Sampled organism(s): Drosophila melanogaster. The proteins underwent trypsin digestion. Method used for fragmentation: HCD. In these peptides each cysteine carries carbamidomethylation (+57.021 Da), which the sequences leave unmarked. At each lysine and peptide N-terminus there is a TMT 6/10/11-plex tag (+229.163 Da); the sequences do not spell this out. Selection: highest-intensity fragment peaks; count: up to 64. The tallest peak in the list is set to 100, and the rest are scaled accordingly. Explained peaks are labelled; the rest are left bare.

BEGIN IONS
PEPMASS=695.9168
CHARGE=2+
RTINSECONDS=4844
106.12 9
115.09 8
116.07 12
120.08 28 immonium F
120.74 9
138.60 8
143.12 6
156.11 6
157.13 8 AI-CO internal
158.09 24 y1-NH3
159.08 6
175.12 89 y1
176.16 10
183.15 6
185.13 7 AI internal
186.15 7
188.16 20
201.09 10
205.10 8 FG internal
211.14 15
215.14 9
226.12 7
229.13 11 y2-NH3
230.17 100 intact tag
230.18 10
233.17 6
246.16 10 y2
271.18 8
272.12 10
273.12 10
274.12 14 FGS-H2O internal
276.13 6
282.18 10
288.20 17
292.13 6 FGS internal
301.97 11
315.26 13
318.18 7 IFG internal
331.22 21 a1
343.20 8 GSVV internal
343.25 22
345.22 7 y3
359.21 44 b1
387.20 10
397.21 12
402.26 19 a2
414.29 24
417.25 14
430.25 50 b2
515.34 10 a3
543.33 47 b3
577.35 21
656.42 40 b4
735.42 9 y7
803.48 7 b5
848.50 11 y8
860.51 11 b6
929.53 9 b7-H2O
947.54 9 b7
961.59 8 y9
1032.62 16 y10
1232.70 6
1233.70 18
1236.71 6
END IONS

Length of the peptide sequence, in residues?
Residues: 11.

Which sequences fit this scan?
#1 EAIIFGSVVAR	0.99

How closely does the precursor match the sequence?
Since the calculated m/z is 695.9164, the error works out to +0.5 ppm.

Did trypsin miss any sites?
It has none.

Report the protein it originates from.
Bystin (bys, P51406), residues 285 to 295.

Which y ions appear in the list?
y1, y2, y3, y7, y8, y9 and y10.